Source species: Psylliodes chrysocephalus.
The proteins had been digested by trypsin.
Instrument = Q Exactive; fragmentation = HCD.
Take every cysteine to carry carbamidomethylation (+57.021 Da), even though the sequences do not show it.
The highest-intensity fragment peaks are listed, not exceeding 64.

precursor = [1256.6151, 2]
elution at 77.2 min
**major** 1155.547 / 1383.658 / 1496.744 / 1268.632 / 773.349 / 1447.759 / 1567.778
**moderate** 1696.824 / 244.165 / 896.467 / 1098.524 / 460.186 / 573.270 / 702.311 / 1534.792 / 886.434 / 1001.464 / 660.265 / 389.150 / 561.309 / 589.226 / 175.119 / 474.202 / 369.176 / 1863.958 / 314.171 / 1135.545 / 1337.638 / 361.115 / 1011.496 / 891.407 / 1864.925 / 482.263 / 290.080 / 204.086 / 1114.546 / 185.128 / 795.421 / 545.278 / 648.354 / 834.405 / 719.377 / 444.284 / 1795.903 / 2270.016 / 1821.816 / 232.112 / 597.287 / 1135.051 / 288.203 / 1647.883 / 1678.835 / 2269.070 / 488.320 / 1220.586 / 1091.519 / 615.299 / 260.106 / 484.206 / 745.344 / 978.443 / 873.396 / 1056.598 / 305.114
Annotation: y2 at 244.165, y4 at 444.284, y10 at 1056.598, y13 at 1447.759, y14 at 1534.792, y15 at 1647.883, y17 at 1863.958, b9 at 978.443, b21 at 2269.070
Top hit: DTFEGVSELSPMYTGNVQISIPK
Conf.: fairly confident, 90%
Competing matches: -
Mods: none
Monoisotopic mass: 2511.2203 Da
Precursor error: -1.9 ppm
Matched intensity: 12%
Cleavages seen: 7 of 22
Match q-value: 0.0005
Neutral mass: 2511.216 Da
Peptide ends: one end was not made by the enzyme
Order not fixed by the main ion series: D1-V6, S7-E8, P11-Y13, T14-I19, S20-I21, P22-K23